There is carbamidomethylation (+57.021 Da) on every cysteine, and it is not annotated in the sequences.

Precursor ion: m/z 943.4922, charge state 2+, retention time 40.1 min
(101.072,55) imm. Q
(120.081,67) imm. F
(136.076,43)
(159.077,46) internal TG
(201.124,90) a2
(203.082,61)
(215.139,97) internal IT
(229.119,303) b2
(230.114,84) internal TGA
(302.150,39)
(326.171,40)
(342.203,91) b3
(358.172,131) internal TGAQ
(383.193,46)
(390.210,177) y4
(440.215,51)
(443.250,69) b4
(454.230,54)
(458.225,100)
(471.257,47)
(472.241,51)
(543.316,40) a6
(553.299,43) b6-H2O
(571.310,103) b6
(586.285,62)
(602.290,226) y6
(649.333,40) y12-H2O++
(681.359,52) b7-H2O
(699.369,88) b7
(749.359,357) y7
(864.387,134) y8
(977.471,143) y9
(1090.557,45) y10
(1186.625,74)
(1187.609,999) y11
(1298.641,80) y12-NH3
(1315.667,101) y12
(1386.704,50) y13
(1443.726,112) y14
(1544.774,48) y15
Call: VEITGAQPILDFPN(+0.98)TGGR
Certainty: almost certain
Calculated mass: 1884.9581 Da | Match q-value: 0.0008 | Source protein: Lpg1974 family pore-forming outer membrane protein (O6C86_10850, A0AAP3HGA8) | Protein positions: 256-273 | Measured neutral mass: 1884.970 Da

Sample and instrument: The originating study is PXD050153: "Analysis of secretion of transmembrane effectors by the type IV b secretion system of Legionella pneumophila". Taxon: Legionella pneumophila. Proteolysis: trypsin. Mass spectrometer: Q Exactive. Fragmentation method: HCD.